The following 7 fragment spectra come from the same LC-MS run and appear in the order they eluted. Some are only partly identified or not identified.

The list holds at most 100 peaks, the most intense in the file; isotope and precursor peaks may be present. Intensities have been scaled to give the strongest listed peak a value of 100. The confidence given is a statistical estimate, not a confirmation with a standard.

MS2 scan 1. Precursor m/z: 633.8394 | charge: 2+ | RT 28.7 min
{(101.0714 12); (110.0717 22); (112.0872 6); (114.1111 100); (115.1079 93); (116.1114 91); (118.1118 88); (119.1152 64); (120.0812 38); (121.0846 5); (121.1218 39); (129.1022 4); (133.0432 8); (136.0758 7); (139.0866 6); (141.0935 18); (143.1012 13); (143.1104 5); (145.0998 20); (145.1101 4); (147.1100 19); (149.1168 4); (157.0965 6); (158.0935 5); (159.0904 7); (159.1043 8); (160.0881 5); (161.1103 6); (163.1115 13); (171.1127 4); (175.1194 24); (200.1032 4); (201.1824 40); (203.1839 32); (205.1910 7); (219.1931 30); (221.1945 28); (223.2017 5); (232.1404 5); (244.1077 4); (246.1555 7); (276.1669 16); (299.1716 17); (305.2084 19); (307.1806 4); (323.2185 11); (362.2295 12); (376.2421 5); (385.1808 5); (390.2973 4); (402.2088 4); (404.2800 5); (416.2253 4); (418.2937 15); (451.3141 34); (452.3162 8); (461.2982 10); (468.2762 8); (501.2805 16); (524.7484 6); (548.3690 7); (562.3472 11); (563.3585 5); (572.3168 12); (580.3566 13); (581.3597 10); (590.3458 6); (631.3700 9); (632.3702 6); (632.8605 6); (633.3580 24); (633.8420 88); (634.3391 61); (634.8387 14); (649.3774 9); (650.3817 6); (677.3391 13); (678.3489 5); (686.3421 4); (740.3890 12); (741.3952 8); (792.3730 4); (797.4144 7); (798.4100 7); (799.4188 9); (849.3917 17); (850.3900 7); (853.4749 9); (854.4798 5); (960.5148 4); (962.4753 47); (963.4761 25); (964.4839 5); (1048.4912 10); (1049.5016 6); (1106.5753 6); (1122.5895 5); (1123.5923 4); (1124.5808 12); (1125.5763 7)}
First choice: (itraq8)-IGDNTVMGR 0.75
Marked peaks:
imm R-NH3: 112.0872
tag reporter: 114.1111
tag reporter: 115.1079
tag reporter: 116.1114
tag reporter: 118.1118
tag reporter: 119.1152
tag reporter: 121.1218
y1-NH3: 158.0935
y1: 175.1194
y2: 232.1404
a1: 390.2973
b1: 418.2937
a3: 562.3472
b3: 590.3458
precursor²⁺: 633.8420
precursor²⁺ iso1: 634.3391
precursor²⁺ iso2: 634.8387
y6: 677.3391
y7: 792.3730
y8: 849.3917
y8 iso1: 850.3900

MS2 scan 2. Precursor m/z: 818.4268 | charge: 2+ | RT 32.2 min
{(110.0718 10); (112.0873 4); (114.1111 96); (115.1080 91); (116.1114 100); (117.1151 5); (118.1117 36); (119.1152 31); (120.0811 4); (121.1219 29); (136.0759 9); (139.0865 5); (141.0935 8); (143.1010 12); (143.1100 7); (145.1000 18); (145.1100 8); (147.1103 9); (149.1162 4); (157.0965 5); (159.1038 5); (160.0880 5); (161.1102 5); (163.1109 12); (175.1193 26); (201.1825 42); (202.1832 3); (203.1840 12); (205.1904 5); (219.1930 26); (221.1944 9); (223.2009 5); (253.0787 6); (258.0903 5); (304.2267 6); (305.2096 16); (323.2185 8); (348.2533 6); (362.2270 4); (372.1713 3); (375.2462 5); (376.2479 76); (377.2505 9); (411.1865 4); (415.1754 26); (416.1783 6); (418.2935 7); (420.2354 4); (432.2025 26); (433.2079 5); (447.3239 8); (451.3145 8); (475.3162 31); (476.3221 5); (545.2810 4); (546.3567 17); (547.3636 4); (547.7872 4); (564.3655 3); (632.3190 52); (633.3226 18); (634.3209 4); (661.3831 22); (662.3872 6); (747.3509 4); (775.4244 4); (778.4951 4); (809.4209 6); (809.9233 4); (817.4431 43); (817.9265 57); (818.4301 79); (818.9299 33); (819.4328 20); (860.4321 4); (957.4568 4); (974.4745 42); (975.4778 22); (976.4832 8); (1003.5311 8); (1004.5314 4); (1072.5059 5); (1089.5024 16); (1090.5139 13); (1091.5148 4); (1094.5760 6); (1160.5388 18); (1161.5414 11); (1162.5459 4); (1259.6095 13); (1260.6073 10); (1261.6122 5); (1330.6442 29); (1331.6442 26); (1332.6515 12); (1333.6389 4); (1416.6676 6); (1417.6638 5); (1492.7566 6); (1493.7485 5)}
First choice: (itraq8)-AVAN(deam)NLDSIPC(cam)R selected as M+1 0.90
Modifications: an iTRAQ 8-plex tag on the N-terminus, deamidation on N4 and carbamidomethylation on C11; Calculated mass: 1633.8401 Da
Marked peaks:
imm R-NH3: 112.0873
tag reporter: 114.1111
tag reporter: 115.1080
tag reporter: 116.1114
tag reporter: 117.1151
tag reporter: 118.1117
tag reporter: 119.1152
tag reporter: 121.1219
y1: 175.1193
internal-PC(cam): 258.0903
a1: 348.2533
b1: 376.2479
b1 iso1: 377.2505
y3-NH3: 415.1754
y3-NH3 iso1: 416.1783
y3: 432.2025
y3 iso1: 433.2079
a2: 447.3239
b2: 475.3162
b2 iso1: 476.3221
y4: 545.2810
b3: 546.3567
b3 iso1: 547.3636
y5: 632.3190
y5 iso1: 633.3226
y5 iso2: 634.3209
b4: 661.3831
b4 iso1: 662.3872
y6: 747.3509
b5: 775.4244
precursor-NH3²⁺: 809.4209
precursor-NH3²⁺ iso1: 809.9233
precursor²⁺: 817.9265
precursor²⁺ iso1: 818.4301
precursor²⁺ iso2: 818.9299
precursor²⁺ iso3: 819.4328
y7: 860.4321
y8-NH3: 957.4568
y8: 974.4745
y8 iso1: 975.4778
y8 iso2: 976.4832
b7: 1003.5311
b7 iso1: 1004.5314
y9: 1089.5024
y9 iso1: 1090.5139
y9 iso2: 1091.5148
y10: 1160.5388
y10 iso1: 1161.5414
y10 iso2: 1162.5459
y11: 1259.6095
y11 iso1: 1260.6073
y11 iso2: 1261.6122

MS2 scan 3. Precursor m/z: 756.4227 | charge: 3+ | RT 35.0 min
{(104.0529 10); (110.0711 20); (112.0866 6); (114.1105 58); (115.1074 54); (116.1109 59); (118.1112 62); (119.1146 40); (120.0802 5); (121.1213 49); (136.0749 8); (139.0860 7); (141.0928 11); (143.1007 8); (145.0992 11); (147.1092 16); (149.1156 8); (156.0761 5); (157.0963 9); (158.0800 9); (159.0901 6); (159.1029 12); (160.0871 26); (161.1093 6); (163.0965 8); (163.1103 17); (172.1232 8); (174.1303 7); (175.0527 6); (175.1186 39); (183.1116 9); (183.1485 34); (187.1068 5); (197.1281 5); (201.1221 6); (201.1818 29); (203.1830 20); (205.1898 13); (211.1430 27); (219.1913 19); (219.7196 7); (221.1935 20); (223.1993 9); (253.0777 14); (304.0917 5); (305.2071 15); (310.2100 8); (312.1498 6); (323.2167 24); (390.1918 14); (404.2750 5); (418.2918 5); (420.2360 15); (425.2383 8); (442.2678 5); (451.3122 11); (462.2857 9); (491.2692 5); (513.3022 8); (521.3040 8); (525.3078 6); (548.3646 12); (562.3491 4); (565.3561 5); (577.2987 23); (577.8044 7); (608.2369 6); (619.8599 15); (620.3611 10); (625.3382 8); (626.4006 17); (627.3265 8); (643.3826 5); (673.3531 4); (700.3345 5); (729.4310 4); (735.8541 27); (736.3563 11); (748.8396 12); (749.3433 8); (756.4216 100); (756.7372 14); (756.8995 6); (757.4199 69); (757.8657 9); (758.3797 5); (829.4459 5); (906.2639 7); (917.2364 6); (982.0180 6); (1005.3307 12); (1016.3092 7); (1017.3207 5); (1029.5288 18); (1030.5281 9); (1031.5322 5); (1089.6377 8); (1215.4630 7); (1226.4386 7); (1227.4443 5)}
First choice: (itraq8)-DK(itraq8)ALSN(deam)AEGEVAALNR 0.90
Modifications: an iTRAQ 8-plex tag on the N-terminus, an iTRAQ 8-plex tag on K2 and deamidation on N6; Calculated mass: 2266.2378 Da; Mass error: +3.7 ppm
Marked peaks:
imm R-NH3: 112.0866
tag reporter: 114.1105
tag reporter: 115.1074
tag reporter: 116.1109
tag reporter: 118.1112
tag reporter: 119.1146
tag reporter: 121.1213
y1: 175.1186
b1: 420.2360
b3²⁺: 462.2857
b5²⁺: 562.3491
b6²⁺: 619.8599
b6²⁺ iso1: 620.3611
y6: 643.3826
y8: 829.4459
y10: 1029.5288
y10 iso1: 1030.5281
y10 iso2: 1031.5322

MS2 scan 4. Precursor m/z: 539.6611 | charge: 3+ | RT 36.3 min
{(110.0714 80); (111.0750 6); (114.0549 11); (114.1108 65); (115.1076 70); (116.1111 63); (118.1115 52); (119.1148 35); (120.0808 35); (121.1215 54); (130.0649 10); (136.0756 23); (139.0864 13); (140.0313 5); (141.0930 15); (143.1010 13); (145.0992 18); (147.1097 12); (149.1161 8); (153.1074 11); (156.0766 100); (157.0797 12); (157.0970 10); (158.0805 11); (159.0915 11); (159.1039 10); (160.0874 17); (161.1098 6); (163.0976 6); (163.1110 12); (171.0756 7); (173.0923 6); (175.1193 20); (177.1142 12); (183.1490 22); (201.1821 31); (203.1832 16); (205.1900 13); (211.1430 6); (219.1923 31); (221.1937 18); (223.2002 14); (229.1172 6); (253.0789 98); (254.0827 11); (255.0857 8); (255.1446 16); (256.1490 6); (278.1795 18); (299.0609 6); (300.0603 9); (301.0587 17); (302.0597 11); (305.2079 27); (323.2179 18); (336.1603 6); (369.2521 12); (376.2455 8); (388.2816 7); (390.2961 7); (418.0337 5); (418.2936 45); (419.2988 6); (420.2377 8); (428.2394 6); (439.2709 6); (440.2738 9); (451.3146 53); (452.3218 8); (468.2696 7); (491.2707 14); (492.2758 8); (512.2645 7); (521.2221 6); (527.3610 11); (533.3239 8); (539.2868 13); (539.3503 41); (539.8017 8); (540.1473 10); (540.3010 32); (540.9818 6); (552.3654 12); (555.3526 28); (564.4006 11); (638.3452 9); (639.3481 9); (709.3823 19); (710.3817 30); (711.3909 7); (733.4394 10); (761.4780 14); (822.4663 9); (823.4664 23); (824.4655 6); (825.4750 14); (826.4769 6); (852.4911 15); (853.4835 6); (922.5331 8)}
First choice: (itraq8)-LHPLGGWTK(itraq8) 0.99
Modifications: an iTRAQ 8-plex tag on the N-terminus and an iTRAQ 8-plex tag on K9; Calculated mass: 1615.9660 Da; Mass error: -2.8 ppm
Marked peaks:
imm H: 110.0714
imm H iso1: 111.0750
tag reporter: 114.1108
tag reporter: 115.1076
tag reporter: 116.1111
tag reporter: 118.1115
tag reporter: 119.1148
tag reporter: 121.1215
imm W: 159.0915
b2²⁺: 278.1795
intact tag: 305.2079
a1: 390.2961
b1: 418.2936
b1 iso1: 419.2988
b6²⁺: 440.2738
y1: 451.3146
y1 iso1: 452.3218
a2: 527.3610
y2: 552.3654
b2: 555.3526
y5: 852.4911

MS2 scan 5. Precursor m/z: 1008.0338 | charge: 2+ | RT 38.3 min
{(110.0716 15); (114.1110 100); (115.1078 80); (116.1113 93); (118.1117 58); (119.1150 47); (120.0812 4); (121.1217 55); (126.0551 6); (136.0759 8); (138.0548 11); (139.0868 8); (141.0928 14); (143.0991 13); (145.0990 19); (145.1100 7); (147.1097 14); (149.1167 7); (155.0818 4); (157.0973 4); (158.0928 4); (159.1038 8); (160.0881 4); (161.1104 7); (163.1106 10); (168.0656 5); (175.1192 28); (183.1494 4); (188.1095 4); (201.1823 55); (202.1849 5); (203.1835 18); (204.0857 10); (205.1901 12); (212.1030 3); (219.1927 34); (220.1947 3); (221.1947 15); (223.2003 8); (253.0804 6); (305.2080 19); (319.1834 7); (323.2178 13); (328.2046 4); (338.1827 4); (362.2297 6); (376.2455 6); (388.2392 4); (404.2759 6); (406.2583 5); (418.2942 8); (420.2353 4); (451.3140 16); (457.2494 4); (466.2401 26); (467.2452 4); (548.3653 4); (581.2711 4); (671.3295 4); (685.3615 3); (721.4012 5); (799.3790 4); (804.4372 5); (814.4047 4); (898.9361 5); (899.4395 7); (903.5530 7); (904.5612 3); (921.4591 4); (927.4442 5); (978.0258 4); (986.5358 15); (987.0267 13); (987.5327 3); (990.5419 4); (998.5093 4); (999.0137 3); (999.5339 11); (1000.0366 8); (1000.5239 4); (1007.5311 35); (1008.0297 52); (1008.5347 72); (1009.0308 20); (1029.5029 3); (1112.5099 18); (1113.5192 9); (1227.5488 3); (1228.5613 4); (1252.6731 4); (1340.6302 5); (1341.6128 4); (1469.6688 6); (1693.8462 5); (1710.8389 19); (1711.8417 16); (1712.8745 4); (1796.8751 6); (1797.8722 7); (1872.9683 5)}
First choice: (itraq8)-KLELDANQAFDQYR 0.85; or K(itraq8)LELDANQAFDQYR 0.15
The fragments leave the site open.
Modifications: an iTRAQ 8-plex tag on the N-terminus; Calculated mass: 2014.0427 Da; Mass error: +5.2 ppm
Marked peaks under the best match:
tag reporter: 114.1110
tag reporter: 115.1078
tag reporter: 116.1113
tag reporter: 118.1117
tag reporter: 119.1150
tag reporter: 121.1217
imm Y: 136.0759
y1-NH3: 158.0928
y1: 175.1192
y2: 338.1827
y3: 466.2401
y3 iso1: 467.2452
y4: 581.2711
y6: 799.3790
b5: 903.5530
b5 iso1: 904.5612
y7: 927.4442
precursor-NH3²⁺: 999.5339
precursor-NH3²⁺ iso1: 1000.0366
precursor²⁺: 1008.0297
precursor²⁺ iso1: 1008.5347
precursor²⁺ iso2: 1009.0308
y9: 1112.5099
y9 iso1: 1113.5192
y10: 1227.5488
y10 iso1: 1228.5613
y11: 1340.6302
y12: 1469.6688

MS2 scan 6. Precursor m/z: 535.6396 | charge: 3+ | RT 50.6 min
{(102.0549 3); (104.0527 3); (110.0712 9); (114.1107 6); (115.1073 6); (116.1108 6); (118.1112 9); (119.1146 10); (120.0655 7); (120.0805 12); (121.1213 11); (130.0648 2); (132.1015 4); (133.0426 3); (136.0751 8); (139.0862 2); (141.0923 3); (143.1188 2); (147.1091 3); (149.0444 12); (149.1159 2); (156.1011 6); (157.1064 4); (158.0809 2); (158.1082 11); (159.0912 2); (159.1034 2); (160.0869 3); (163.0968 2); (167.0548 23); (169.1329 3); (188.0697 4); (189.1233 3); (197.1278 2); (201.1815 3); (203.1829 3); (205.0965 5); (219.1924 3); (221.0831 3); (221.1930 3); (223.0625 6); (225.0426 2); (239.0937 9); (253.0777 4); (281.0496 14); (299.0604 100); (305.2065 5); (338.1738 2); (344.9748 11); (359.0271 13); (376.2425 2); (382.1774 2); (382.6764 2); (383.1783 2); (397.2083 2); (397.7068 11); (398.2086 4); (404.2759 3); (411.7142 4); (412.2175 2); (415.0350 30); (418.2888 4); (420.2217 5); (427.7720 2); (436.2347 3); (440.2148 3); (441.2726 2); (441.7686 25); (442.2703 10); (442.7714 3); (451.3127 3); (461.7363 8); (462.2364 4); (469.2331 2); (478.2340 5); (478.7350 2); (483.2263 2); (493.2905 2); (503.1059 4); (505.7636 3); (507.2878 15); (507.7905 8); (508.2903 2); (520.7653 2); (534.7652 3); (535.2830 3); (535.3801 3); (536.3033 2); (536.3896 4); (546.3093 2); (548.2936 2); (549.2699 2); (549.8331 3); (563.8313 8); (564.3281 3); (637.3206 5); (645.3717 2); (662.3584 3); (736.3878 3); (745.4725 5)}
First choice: (itraq8)-VIVEHMIYPVT 0.95
Modifications: an iTRAQ 8-plex tag on the N-terminus; Calculated mass: 1603.8951 Da; Mass error: +1.2 ppm
Marked peaks:
y1-H2O: 102.0549
imm M: 104.0527
imm H: 110.0712
tag reporter: 114.1107
tag reporter: 115.1073
tag reporter: 116.1108
tag reporter: 118.1112
tag reporter: 119.1146
tag reporter: 121.1213
imm Y: 136.0751
b1: 404.2759
b5²⁺: 441.7686
b5²⁺ iso1: 442.2703
b5²⁺ iso2: 442.7714
b6²⁺: 507.2878
b6²⁺ iso1: 507.7905
b6²⁺ iso2: 508.2903
b7²⁺: 563.8313
b7²⁺ iso1: 564.3281
b8²⁺: 645.3717
b4: 745.4725

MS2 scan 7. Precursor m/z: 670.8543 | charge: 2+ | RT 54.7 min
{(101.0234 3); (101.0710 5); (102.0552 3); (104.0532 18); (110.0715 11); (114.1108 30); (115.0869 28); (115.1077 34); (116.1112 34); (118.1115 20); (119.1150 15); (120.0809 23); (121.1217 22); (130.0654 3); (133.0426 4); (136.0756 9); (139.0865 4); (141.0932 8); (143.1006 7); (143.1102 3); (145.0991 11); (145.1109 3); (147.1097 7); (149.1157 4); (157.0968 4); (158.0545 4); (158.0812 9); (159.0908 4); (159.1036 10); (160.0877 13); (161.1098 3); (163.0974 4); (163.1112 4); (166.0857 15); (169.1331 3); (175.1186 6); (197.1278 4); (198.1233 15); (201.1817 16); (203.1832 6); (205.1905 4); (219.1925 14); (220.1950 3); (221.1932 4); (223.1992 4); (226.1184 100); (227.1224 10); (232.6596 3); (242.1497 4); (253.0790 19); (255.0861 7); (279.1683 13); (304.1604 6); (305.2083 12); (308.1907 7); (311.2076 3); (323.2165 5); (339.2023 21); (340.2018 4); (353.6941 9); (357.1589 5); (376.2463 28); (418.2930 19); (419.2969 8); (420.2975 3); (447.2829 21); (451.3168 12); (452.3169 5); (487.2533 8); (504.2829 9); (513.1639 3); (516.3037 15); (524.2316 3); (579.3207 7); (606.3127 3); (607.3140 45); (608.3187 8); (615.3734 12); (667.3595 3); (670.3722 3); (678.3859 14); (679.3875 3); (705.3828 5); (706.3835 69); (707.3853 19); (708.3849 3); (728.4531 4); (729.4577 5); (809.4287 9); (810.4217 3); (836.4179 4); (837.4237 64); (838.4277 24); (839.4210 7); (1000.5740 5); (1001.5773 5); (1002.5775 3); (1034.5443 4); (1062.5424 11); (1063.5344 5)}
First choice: (itraq8)-AAC(cam)VMPQLF 0.99
Modifications: an iTRAQ 8-plex tag on the N-terminus and carbamidomethylation on C3; Calculated mass: 1339.6935 Da; Mass error: +0.4 ppm
Marked peaks:
imm Q: 101.0710
imm M: 104.0532
tag reporter: 114.1108
tag reporter: 115.1077
tag reporter: 116.1112
tag reporter: 118.1115
tag reporter: 119.1150
tag reporter: 121.1217
imm C(cam): 133.0426
y1: 166.0857
y2: 279.1683
internal-PQL: 339.2023
internal-MPQ: 357.1589
b1: 376.2463
b2: 447.2829
y4-NH3: 487.2533
y4: 504.2829
a3: 579.3207
b3: 607.3140
b3 iso1: 608.3187
a4: 678.3859
a4 iso1: 679.3875
b4: 706.3835
b4 iso1: 707.3853
b4 iso2: 708.3849
a5: 809.4287
b5: 837.4237
b5 iso1: 838.4277
a7: 1034.5443
b7: 1062.5424

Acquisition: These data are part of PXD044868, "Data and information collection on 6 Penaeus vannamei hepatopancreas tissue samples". The sample was sourced from Penaeus vannamei. Hepatopancreas protein extraction, iTRAQ labelling of pooled subgroups (3 per group), LC-MS/MS on a Q Exactive HF. Experimental condition: material: hepatopancreas; treatment: white spot syndrome virus infection; time: 12 h post infection. Protease for the digest: trypsin. The peptides were measured on Q Exactive HF.